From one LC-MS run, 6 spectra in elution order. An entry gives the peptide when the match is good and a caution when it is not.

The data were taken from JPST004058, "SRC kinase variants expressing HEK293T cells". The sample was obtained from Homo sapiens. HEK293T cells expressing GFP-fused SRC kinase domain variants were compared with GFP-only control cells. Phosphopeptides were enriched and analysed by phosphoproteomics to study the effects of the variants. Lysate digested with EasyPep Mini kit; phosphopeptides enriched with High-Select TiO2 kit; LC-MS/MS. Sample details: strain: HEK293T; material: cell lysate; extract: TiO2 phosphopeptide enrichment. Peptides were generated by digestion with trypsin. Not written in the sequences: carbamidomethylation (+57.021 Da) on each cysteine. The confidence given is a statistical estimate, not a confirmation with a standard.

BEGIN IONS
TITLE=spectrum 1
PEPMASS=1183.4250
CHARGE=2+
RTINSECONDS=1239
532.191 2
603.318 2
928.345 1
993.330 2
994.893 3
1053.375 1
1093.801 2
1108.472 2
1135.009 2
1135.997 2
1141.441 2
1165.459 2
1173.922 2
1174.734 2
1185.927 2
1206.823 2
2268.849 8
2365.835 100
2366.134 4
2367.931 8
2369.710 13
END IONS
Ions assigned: y4 = 532.19; b12 = 1141.44; precursor = 2365.84
Assignment: NM[Oxidation]GGPYGGGNYGPGGSGGS[Phospho]GGY[Phospho]GGR (confidence 30%) / NM[Oxidation]GGPYGGGNYGPGGS[Phospho]GGSGGY[Phospho]GGR (confidence 25%)
These differ only in where the modification sits.

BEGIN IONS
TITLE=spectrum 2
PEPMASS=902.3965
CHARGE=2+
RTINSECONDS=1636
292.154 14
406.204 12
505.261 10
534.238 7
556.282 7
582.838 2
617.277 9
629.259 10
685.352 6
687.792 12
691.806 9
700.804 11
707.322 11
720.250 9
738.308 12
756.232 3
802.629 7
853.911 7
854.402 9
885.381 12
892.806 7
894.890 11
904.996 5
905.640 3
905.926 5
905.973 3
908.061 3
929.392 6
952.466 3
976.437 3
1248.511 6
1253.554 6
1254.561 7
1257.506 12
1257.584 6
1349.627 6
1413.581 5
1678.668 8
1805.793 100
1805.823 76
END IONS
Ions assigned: y4 = 534.24; y9 = 1257.51; y9(2+) = 629.26; y11 = 1413.58; b8 = 976.44; y5-H3PO4 = 617.28
Assignment: YQVGVHYELT[Phospho]EEEK (confidence 70%) / YQVGVHY[Phospho]ELTEEEK (confidence 20%)
These differ only in where the modification sits.

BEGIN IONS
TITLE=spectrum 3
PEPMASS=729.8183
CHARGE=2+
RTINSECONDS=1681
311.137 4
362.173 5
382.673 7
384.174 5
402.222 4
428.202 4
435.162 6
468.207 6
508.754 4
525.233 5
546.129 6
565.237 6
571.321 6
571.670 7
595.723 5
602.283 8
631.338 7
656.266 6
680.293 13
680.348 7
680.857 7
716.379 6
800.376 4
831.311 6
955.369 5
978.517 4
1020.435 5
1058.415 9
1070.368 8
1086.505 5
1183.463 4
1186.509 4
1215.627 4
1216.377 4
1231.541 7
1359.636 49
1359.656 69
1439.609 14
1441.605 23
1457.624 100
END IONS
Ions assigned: y7 = 955.37; y8 = 1070.37; b8(2+) = 508.75; b9 = 1183.46
Assignment: KFLDGIY[Phospho]VS[Phospho]EK (confidence 90%)
Bonds covered: 4 of 10

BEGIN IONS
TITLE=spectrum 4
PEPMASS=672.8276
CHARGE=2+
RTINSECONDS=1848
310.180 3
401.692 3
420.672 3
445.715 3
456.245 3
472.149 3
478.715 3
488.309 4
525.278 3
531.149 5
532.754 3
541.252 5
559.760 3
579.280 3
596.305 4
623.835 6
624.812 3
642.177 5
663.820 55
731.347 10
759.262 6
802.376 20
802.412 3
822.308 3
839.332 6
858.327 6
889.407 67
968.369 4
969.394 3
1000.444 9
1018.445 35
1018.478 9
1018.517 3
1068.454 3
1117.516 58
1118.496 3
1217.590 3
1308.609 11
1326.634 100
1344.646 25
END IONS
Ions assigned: y4 = 488.31; y5 = 731.35; y6 = 802.38; y6(2+) = 401.69; y7 = 889.41; y8 = 1018.45; y9 = 1117.52; b4 = 456.25; y8-H2O = 1000.44; b3-NH3 = 310.18; b6-H2O = 596.31; b7-H2O = 839.33; b8-H2O = 968.37; precursor-H3PO4(2+) = 623.84; precursor-H2O(2+) = 663.82; precursor = 1344.65; Y[Phospho]EV internal = 472.15; ESAY[Phospho] internal = 531.15
Assignment: QVVESAY[Phospho]EVIK (confidence 99%)
Bonds covered: 6 of 10

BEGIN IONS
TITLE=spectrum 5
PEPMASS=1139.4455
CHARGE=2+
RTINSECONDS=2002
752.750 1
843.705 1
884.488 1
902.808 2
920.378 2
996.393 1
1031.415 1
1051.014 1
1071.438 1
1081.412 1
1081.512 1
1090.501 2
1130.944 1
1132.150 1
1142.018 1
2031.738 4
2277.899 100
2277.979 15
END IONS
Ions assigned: y13(2+) = 902.81; y15 = 2031.74; precursor-NH3(2+) = 1130.94; precursor = 2277.90
Assignment: FVINY[Phospho]DY[Phospho]PNSSEDYVHR (confidence 5%) / FVINYDY[Phospho]PNSSEDY[Phospho]VHR (confidence 5%) / FVINYDY[Phospho]PNSS[Phospho]EDYVHR (confidence 5%) / FVINY[Phospho]DYPNSS[Phospho]EDYVHR (confidence 5%)
These differ only in where the modification sits.

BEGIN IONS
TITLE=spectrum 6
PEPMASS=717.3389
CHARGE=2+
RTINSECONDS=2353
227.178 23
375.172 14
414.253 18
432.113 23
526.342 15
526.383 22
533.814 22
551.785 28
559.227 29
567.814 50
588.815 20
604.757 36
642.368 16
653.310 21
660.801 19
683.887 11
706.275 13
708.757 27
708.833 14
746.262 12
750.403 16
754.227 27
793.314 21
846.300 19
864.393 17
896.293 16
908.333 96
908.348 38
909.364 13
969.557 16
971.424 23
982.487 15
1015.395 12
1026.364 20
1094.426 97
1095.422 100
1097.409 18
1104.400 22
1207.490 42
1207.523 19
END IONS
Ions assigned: y5 = 706.28; y6 = 793.31; y7 = 908.33; y8 = 1094.43; y9 = 1207.49; y10(2+) = 660.80; b2 = 227.18; b4 = 526.34; b7 = 971.42; precursor-NH3(2+) = 708.83; y8+i = 1095.42
Assignment: LIIWDSY[Phospho]TTNK (confidence 99%)
Bonds covered: 7 of 10